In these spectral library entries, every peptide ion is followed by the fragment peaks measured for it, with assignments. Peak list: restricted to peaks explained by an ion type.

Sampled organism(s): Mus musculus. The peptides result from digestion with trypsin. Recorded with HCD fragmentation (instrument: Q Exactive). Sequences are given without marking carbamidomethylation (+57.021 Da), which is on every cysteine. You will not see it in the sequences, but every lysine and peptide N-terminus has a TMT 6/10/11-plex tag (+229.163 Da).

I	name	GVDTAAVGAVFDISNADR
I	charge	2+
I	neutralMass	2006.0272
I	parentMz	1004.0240
112.087,5 immonium R-NH3
120.081,5 immonium F
158.092,13 y1-NH3
175.119,69 y1
202.082,5 internal SN
228.134,4 internal AVG
230.170,51 intact tag
259.197,12 a1
273.119,8 y2-NH3
287.192,41 b1
358.265,29 a2
361.183,4 y3
362.170,4 internal VFD
386.260,21 b2
458.199,5 y4-NH3
475.226,4 y4
501.287,100 b3
562.258,7 y5
574.338,4 a4
584.324,5 b4-H2O
602.334,25 b4
645.378,12 a5
655.360,5 b5-H2O
657.329,5 y6-H2O
673.372,40 b5
675.341,60 y6
716.414,9 a6
744.409,44 b6
790.369,3 y7
815.483,4 a7
843.477,17 b7
900.499,12 b8
971.536,13 b9
1070.606,5 b10
1164.566,8 y11
1263.634,4 y12
1264.636,4 y12 isotope
1332.702,4 b12
1333.702,4 b12 isotope
1506.756,7 y15
1507.756,8 y15 isotope
END
How sure: 99%

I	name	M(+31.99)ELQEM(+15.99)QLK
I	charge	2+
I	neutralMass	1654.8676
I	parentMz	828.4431
230.170,100 intact tag
365.206,9 a1
376.276,58 y1
393.201,28 b1
489.360,20 y2
494.249,28 a2
522.243,33 b2
635.328,19 b3
700.456,26 y4-CH4SO
763.388,34 b4
796.443,73 precursor-CH4SO++
796.944,87 precursor-CH4SO++ isotope
892.427,29 b5
957.555,7 y6-CH4SO
975.461,6 b6-CH4SO
1103.525,9 b7-CH4SO
END
How sure: 90%

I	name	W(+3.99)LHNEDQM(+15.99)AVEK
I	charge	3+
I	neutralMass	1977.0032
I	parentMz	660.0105
101.072,6 immonium Q
102.056,5 immonium E
110.072,33 immonium H
226.083,12 internal NE-H2O
230.171,90 intact tag
244.093,20 internal NE
252.109,8 internal HN
335.698,44 b3++
359.121,6 internal NED
376.276,76 y1
383.714,7 b4-H2O++
384.205,11 b4-NH3++
392.719,54 b4++
420.245,60 b1
448.729,6 b5-NH3++
457.241,27 b5++
487.308,18 y2-H2O
496.181,6 internal HNED
505.319,100 y2
505.750,12 b6-H2O++
506.243,18 b6-NH3++
514.755,53 b6++
533.330,51 b2
569.779,8 b7-H2O++
570.272,12 b7-NH3++
578.784,25 b7++
604.388,53 y3
642.394,18 a3
652.301,8 b8++
670.389,34 b3
675.425,44 y4
758.463,17 y5-CH4SO
784.431,8 b4
913.476,5 b5
1001.548,5 y7-CH4SO
1028.504,12 b6
END
How sure: 90%